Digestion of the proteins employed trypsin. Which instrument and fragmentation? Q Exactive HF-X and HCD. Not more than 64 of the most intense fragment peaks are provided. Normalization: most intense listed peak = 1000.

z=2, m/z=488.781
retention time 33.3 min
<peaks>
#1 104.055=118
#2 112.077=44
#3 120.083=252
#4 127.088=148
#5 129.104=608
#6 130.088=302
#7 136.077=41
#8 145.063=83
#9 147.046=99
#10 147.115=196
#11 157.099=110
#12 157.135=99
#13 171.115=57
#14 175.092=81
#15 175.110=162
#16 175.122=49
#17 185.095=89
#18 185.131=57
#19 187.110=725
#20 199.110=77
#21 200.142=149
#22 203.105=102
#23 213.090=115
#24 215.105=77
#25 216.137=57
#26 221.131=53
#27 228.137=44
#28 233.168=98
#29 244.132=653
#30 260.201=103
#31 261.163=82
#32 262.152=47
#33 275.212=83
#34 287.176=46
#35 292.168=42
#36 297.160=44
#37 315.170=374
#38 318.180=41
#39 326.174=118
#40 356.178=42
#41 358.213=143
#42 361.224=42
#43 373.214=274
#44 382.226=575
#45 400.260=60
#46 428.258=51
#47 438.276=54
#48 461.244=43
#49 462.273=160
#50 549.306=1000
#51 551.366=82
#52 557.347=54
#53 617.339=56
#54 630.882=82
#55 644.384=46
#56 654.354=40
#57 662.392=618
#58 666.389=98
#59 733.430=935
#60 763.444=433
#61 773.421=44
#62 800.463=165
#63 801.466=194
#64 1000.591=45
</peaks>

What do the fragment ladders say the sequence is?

The 2+ precursor ion, m/z 488.781, has neutral mass 975.547 Da.

y ions in order from the C-terminus, measured from water plus a proton (19.018):
y1 175.122: +156.104 = R
y2 262.152: +87.030 = S
y3 361.224: +99.072 = V
y4 462.273: +101.049 = T
y5 549.306: +87.033 = S
y6 662.392: +113.086 = L/I
y7 733.430: +71.038 = A
Subtract the last y ion from the whole peptide (MH+): 243.12 = a mass that would fit D + K, or R + S

Reading from the N-terminal end, the b series starts at a proton (1.007):
b2 145.063: +144.056 = a mass that would fit G + S
b3 244.132: +99.069 = V
b4 315.170: +71.038 = A
b5 428.258: +113.088 = L/I

Result: <144.056>VALSTVSR, incomplete where a mass is shown. Any L could be I.

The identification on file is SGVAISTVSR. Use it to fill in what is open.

The gap of 144.056 is SG, calculated 144.053.
The whole peptide comes to 975.535 Da, against 975.547 measured.

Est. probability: 0.99
Fragment matches: {"145.063": "b2", "175.122": "y1", "216.137": "a3", "228.137": "int(GVA)", "244.132": "b3", "262.152": "y2", "287.176": "a4", "297.160": "b4-H2O", "315.170": "b4", "358.213": "y7-H2O²⁺", "361.224": "y3", "373.214": "int(AIST)", "400.260": "a5", "428.258": "b5", "462.273": "y4", "549.306": "y5", "644.384": "y6-H2O", "662.392": "y6", "733.430": "y7"}